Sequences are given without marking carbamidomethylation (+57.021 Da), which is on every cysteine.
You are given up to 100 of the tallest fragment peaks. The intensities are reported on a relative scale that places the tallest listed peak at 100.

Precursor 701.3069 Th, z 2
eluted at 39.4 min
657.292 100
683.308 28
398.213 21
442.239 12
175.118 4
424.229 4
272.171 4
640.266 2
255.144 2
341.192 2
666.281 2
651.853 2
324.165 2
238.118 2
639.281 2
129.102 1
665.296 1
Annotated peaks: y1-H2O = 129.10, b3-H3PO4 = 238.12
Leading candidate: S(+79.97)PAEVKS(+79.97)PVEAK (confidence 60%)
Measured neutral mass: 1400.599 Da

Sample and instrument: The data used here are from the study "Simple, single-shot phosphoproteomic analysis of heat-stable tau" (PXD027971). Species listed for the study: Macaca mulatta and Rattus norvegicus. The protease used was trypsin. Instrument of acquisition: Q Exactive.